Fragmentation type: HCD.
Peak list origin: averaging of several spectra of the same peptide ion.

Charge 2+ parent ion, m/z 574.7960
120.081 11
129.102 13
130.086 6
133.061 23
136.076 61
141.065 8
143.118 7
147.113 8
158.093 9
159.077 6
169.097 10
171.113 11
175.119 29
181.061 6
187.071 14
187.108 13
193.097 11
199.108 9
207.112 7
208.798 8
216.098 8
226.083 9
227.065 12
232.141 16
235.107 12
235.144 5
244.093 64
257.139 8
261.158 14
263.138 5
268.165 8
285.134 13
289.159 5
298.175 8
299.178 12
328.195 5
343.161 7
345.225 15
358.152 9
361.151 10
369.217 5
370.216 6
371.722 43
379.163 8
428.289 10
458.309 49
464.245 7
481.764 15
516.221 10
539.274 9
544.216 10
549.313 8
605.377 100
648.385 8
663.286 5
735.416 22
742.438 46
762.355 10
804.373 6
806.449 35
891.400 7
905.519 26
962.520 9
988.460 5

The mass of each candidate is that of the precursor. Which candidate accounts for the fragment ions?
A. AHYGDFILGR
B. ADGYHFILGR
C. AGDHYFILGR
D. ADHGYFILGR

ADGYHFILGR, listed as B.

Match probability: 99%
Fragment matches: 120.081 = immonium F | 136.076 = immonium Y | 143.118 = int LG-28 | 158.093 = y1-17 | 159.077 = a2 | 171.113 = int LG | 175.119 = y1 | 187.071 = b2 | 216.098 = a3 | 226.083 = b3-18 | 232.141 = y2 | 244.093 = b3 | 257.139 = int HF-28 | 261.158 = int FI | 285.134 = int HF | 328.195 = y3-17 | 345.225 = y3 | 358.152 = int GYH | 371.722 = y6^2 | 458.309 = y4 | 481.764 = y8^2 | 516.221 = a5 | 539.274 = y9^2 | 544.216 = b5 | 605.377 = y5 | 742.438 = y6 | 804.373 = b7 | 962.520 = y8